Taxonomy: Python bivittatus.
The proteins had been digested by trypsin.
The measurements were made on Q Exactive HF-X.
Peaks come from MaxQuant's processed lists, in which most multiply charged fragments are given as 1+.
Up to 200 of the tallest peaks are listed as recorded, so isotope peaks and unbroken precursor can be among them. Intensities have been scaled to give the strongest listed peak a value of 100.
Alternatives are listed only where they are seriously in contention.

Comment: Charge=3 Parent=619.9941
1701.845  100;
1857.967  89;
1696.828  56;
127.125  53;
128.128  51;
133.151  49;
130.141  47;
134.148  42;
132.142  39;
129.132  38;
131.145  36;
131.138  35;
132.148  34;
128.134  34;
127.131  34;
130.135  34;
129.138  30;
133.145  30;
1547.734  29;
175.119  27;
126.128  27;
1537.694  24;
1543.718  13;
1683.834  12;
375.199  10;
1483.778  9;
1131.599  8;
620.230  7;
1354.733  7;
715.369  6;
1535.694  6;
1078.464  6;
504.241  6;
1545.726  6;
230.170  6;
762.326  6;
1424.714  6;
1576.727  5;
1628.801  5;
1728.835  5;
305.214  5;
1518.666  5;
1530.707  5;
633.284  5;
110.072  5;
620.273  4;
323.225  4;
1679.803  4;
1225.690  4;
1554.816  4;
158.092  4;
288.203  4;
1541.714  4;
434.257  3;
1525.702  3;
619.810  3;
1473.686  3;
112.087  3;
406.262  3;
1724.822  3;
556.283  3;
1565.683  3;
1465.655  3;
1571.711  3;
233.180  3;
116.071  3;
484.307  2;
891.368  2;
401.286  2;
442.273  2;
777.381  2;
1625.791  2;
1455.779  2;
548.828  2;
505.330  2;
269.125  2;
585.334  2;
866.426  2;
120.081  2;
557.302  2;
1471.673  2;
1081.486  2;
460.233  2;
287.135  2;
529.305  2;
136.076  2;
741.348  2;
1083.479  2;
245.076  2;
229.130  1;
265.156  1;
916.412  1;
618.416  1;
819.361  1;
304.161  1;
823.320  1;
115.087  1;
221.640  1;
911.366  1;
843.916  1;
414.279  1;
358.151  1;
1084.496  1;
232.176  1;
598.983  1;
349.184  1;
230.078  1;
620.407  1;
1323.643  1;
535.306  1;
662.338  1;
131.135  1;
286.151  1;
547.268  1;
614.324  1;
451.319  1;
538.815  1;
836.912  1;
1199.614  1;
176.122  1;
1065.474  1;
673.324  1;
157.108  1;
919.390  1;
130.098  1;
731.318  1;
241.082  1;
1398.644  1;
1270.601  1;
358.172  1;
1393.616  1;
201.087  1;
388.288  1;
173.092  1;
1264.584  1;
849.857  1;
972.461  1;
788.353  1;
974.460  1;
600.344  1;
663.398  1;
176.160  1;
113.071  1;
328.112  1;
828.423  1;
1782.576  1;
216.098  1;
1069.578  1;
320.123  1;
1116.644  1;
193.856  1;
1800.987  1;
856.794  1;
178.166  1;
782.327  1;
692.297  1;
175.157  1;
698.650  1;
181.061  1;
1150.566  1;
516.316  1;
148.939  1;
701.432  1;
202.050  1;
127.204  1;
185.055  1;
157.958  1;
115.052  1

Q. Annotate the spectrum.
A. y1 175.119, y2 304.161, y3 375.199, y4 504.241, y5 633.284, y6 762.326, y7 891.368, y8 2+ 662.338, y9 1424.714, b1 434.257, b2 535.306, b3 2+ 484.307, b4 2+ 548.828, b5 1225.690, b6 1354.733, b7 1483.778, b8 1554.816, y1-H2O 157.108, y1-NH3 158.092, y2-H2O 286.151, y2-NH3 287.135, y3-NH3 358.172, a1 406.262, a7 1455.779, prec-NH3 3+ 614.324, prec 1857.967, Imm-R-NH3 112.087, cleaved tag 305.214, reporter 126.128, reporter 127.125, reporter 127.131, reporter 128.128, reporter 128.134, reporter 129.132, reporter 129.138, reporter 130.135, reporter 130.141, reporter 131.135, reporter 131.138, reporter 131.145, reporter 132.142, reporter 132.148, reporter 133.145, reporter 133.151, reporter 134.148, y1 M+1 176.122

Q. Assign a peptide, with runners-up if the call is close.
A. [TMTpro]-ETK[TMTpro]EEEEAER (confidence 0.99)

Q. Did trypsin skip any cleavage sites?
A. 1, on the C-terminal side of K3.